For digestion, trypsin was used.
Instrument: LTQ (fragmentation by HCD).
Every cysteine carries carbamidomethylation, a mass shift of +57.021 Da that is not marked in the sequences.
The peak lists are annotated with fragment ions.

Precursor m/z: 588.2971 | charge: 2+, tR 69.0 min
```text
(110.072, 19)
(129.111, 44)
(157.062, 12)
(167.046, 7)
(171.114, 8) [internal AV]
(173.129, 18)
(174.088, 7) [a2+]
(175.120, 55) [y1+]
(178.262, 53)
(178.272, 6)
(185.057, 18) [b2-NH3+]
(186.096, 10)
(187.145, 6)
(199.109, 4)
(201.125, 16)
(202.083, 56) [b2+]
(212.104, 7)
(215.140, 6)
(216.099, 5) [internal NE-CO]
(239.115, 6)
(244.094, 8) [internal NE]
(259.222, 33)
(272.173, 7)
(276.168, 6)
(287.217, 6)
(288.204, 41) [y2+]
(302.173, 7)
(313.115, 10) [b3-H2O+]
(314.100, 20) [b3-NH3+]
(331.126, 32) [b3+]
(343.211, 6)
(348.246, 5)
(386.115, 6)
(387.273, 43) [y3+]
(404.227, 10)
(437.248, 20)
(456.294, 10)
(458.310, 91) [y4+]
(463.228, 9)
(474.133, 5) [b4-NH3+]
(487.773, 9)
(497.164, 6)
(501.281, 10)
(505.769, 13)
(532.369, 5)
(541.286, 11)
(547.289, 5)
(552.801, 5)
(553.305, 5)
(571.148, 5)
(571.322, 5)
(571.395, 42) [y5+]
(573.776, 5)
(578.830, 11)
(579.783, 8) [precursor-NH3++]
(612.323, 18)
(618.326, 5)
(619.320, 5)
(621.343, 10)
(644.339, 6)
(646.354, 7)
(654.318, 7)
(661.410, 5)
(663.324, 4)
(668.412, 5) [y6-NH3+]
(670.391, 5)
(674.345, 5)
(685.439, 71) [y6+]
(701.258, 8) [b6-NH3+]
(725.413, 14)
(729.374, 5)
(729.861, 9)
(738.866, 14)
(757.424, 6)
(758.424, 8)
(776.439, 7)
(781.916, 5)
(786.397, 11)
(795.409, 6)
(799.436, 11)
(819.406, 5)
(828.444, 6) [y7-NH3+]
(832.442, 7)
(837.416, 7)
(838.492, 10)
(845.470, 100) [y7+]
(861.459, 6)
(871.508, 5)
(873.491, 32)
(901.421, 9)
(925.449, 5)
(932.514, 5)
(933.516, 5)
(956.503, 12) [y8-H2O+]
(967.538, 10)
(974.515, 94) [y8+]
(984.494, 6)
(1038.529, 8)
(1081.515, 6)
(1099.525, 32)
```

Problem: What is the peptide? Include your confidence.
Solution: SNECNLAVIR
Reliability: 99%

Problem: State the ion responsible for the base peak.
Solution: m/z 845.470 corresponds to y7+, i.e. the last 7 residues (CNLAVIR), charge 1+.